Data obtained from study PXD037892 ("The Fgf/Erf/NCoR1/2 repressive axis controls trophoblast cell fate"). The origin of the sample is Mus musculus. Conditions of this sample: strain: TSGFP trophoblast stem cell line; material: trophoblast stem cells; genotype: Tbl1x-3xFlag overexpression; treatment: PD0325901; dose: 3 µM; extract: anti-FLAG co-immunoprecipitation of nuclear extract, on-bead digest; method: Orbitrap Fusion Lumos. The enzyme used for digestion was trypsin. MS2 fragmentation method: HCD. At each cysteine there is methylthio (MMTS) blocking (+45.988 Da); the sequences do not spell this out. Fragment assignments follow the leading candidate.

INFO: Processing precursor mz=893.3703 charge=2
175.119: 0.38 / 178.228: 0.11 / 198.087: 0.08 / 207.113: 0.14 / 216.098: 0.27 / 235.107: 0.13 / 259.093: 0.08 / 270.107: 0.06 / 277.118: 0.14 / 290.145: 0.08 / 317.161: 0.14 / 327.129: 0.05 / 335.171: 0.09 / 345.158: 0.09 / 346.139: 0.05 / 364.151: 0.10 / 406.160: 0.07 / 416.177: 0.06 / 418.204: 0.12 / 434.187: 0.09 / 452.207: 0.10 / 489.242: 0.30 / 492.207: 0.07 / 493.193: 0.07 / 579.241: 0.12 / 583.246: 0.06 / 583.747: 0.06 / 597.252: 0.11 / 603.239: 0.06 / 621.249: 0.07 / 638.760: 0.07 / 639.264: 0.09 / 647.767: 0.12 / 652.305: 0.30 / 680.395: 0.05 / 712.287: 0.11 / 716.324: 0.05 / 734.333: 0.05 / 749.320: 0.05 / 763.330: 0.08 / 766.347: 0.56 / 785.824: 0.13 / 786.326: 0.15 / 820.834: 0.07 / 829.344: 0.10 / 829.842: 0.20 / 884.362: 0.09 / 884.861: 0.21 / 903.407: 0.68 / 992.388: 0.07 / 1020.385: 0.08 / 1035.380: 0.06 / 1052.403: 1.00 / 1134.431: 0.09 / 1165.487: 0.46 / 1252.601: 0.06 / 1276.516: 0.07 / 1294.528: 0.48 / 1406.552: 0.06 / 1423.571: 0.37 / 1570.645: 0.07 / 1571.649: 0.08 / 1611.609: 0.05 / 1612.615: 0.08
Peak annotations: 175.119 -> y1; 198.087 -> b3-H2O; 207.113 -> SF-CO internal; 216.098 -> b3; 235.107 -> SF internal; 259.093 -> EE internal; 277.118 -> FE internal; 290.145 -> y2; 345.158 -> b4-H2O; 346.139 -> SFE-H2O internal; 364.151 -> SFE internal; 406.160 -> FEE internal; 418.204 -> y3; 452.207 -> y7 2+; 489.242 -> y4; 492.207 -> b5; 493.193 -> SFEE internal; 583.246 -> y9 2+; 583.747 -> y9 2+ isotope; 603.239 -> b6-H2O; 621.249 -> b6; 638.760 -> y10-H2O 2+; 639.264 -> y10-H2O 2+ isotope; 647.767 -> y10 2+; 652.305 -> y5; 712.287 -> y11 2+; 716.324 -> b7-H2O; 734.333 -> b7; 749.320 -> y6-NH3; 766.347 -> y6; 785.824 -> y12 2+; 786.326 -> y12 2+ isotope; 820.834 -> y13-NH3 2+; 829.344 -> y13 2+; 829.842 -> y13 2+ isotope; 884.362 -> parent-H2O 2+; 884.861 -> parent-NH3 2+; 903.407 -> y7; 1020.385 -> b9; 1035.380 -> y8-NH3; 1052.403 -> y8; 1134.431 -> b10; 1165.487 -> y9; 1276.516 -> y10-H2O; 1294.528 -> y10; 1406.552 -> y11-NH3; 1423.571 -> y11; 1570.645 -> y12; 1571.649 -> y12 isotope; 1611.609 -> b14; 1612.615 -> b14 isotope
Best match: GASFEELCHNYAQDR
Chance of being right: 99%
Modified residues: only the fixed ones; Chemical formula: C74H108N22O26S2; Monoisotopic mass: 1784.7247 Da; Precursor error: +0.8 ppm; Matched intensity: 89%; Cleavages seen: 13 of 14; Protein: Unconventional myosin-XVIIIa (Myo18a, Q9JMH9); Location: 802-816; Precursor neutral mass: 1784.726 Da